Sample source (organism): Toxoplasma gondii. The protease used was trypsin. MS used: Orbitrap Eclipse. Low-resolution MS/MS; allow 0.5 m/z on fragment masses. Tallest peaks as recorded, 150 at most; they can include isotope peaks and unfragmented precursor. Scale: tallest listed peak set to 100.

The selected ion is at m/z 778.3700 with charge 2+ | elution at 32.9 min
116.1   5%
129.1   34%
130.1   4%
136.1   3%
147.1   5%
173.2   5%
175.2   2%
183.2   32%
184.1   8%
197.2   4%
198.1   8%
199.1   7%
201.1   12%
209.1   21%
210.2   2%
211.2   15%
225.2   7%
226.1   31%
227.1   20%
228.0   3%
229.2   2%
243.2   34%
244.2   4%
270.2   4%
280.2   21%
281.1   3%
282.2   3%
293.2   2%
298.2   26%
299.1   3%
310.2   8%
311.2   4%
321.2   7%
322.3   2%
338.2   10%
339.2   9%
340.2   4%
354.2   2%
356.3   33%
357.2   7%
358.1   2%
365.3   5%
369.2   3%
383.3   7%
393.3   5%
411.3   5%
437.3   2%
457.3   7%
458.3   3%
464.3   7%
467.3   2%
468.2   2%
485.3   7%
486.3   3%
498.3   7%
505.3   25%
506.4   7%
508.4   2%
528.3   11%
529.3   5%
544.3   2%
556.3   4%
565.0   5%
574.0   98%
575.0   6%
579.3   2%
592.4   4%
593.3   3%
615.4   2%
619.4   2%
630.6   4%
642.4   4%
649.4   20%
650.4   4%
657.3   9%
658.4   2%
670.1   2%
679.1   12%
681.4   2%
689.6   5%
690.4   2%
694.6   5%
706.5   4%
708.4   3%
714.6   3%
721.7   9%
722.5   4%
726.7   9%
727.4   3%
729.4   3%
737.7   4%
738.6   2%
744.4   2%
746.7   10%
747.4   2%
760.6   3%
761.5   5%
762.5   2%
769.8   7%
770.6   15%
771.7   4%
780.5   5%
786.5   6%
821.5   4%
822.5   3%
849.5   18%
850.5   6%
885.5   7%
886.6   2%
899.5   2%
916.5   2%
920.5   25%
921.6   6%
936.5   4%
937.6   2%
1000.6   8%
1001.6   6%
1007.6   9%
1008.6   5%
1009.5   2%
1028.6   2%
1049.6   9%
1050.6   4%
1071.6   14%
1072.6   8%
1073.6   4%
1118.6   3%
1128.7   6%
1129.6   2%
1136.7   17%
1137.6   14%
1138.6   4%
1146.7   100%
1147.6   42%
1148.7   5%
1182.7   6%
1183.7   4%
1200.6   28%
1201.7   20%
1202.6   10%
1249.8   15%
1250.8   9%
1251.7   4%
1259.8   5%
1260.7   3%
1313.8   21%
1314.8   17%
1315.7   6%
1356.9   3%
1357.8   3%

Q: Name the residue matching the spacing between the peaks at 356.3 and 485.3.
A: A residue mass of 129.0, that of glutamate (E), matches the observed gap of 129.0.

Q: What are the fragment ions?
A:
y1 +K	147.1
y2 +Y	310.2
y3 +M[+15.9949]	457.3
y4 +A	528.3
y5 +E	657.3
y6 +I	770.6
y7 +D	885.5
y8 +D	1000.6
y9 +A	1071.6
y10 +E	1200.6
y11 +I	1313.8
y12++ +K	721.7
b2 +NK	243.2
b3 +I	356.3
b4 +E	485.3
b5 +A	556.3
b7 +DD	786.5
b8 +I	899.5
b9 +E	1028.6
y1-H2O	129.1
y2-NH3	293.2
y10-H2O	1182.7
b2-H2O	225.2
b2-NH3	226.1
b3-H2O	338.2
b4-H2O	467.3
imm(Y)	136.1
b3 iso1	357.2
b4 iso1	486.3
y4 iso1	529.3
y5 iso1	658.4
y6 iso1	771.7
y7 iso1	886.6
y8 iso1	1001.6
y9 iso1	1072.6
y10 iso1	1201.7
y11 iso1	1314.8

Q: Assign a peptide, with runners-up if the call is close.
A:
1. NKIEADDIEAM[+15.9949]YK | secure, 99%

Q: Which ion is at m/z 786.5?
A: m/z 786.5 corresponds to b7, i.e. the first 7 residues (NKIEADD), charge 1+.